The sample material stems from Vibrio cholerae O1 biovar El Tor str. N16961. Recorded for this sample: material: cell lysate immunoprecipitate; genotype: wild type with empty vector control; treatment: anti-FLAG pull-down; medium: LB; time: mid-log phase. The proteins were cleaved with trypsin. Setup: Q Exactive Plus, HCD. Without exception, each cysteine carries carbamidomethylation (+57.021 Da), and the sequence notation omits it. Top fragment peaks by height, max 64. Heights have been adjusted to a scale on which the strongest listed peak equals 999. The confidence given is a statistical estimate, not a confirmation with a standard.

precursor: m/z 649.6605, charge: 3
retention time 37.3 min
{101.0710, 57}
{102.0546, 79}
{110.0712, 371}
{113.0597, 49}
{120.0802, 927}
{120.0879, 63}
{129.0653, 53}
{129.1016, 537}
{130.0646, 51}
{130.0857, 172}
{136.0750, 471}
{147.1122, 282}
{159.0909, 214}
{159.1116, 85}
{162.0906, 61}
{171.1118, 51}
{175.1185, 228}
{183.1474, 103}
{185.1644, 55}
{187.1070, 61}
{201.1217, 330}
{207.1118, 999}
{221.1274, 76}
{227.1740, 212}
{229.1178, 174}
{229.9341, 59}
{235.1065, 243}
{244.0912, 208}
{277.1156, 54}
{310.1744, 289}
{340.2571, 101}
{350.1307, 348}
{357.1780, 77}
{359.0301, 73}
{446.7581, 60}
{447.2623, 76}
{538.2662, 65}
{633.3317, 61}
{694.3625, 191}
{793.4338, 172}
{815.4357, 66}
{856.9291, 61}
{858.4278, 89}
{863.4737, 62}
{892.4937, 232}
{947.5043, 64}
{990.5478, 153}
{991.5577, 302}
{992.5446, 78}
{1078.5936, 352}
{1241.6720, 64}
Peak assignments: 147.1122: y1, 310.1744: y2, 538.2662: y4, 694.3625: y5, 793.4338: y6, 892.4937: y7, 446.7581: y7²⁺, 991.5577: y8, 1078.5936: y9, 1241.6720: y10, 856.9291: y14²⁺, 235.1065: b2, 350.1307: b3, 129.1016: y1-H2O, 130.0857: y1-NH3, 207.1118: a2, 159.1116: internal SV-CO, 187.1070: internal SV, 201.1217: internal DI-CO, 229.1178: internal DI, 244.0912: internal DQ, 101.0710: imm Q, 120.0802: imm F, 136.0750: imm Y
Shortlist:
#1 SFDIDQYSVVVRPMYK 99%
PTMs: none
Chemical formula: C89H135N21O26S
Theoretical neutral mass: 1945.9608 Da
Bonds covered: 11 of 15
Source protein: Maltoporin (lamB, Q56652)
Position in protein: 312-327
Taxon: Vibrio cholerae